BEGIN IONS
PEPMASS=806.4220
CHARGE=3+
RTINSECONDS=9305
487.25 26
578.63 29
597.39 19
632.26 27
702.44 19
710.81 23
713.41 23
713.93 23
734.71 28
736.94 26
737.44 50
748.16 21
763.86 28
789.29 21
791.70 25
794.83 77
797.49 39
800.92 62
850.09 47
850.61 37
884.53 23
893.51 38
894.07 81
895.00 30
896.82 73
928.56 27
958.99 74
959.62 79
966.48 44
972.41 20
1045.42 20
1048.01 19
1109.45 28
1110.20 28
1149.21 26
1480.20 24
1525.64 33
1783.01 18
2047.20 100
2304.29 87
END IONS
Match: ISGNEMSPEFGIDKDDLLPVLK
Assignment confidence: 90%
Modifications: none
Formula: C107H173N25O36S
Calculated mass: 2416.2196 Da
Matched intensity: 30%
Backbone bonds with an ion: 8 of 21
Observed mass: 2416.244 Da
Order taken from the database: G3-E5, P8-E9, F10-I12, D13-D15, D16-K22
Matched peaks: 2304.29 -> y21; 958.99 -> y17²⁺; 850.09 -> y15²⁺; 797.49 -> y7; 893.51 -> y16²⁺; 578.63 -> y10²⁺; 1109.45 -> y20²⁺; 632.26 -> b6; 736.94 -> y13²⁺; 884.53 -> y16-H2O²⁺; 972.41 -> b18-H2O²⁺; 702.44 -> b7-NH3

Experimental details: The biological material was derived from Desulfonema limicola str. Jadebusen. Digest: trypsin. Tandem mass spectra were obtained on Bruker Daltonics amaZon series. The fragment scans are low resolution (about ±0.5 m/z).